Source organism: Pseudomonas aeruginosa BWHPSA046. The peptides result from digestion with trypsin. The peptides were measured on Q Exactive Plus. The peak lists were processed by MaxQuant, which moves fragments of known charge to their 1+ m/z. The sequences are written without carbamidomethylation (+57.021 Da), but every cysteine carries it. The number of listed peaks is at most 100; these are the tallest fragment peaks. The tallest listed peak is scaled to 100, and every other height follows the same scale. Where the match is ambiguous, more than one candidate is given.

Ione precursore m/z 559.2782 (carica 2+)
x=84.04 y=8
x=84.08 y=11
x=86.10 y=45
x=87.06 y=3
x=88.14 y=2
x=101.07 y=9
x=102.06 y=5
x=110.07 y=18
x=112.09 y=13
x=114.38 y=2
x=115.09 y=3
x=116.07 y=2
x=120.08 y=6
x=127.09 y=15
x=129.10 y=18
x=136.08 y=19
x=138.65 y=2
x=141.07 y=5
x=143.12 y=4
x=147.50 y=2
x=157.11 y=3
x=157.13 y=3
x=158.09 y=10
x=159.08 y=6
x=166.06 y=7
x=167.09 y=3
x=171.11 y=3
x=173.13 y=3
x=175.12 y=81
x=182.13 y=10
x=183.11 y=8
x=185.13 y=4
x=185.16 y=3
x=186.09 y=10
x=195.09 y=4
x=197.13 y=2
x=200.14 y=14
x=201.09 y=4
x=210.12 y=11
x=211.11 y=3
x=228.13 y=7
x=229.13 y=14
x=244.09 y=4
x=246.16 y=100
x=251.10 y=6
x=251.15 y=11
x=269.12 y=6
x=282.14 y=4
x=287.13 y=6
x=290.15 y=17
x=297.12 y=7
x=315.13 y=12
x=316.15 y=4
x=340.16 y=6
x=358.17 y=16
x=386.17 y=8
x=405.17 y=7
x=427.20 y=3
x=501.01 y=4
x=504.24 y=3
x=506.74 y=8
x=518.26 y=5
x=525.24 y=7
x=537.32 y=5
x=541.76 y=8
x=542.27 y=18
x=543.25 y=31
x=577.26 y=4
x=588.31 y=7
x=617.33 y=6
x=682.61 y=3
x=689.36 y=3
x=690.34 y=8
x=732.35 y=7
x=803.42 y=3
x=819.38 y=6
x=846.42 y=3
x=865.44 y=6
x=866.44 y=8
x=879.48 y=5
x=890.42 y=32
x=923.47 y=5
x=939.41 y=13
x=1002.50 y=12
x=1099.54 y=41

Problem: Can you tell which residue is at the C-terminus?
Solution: Arginine, written R.

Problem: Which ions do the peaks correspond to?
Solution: y_1 +R 175.12, y_2 +D 290.15, y_3 +D 405.17, y_4 +V 504.24, y_5 +L 617.33, y_6 +D 732.35, y_7 +S 819.38, y_8 +A 890.42, b_2 +QV 228.13, y_1-H2O 157.11, y_1-NH3 158.09, b_2-H2O 210.12, b_2-NH3 211.11, b_3-NH3 282.14, a_1 101.07, a_2 200.14, int. SDL 316.15, imm Q-NH3 84.04, imm L/I 86.10, imm R-NH3 112.09

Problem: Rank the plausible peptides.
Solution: QVASDLVDDR
Est. probability: 99%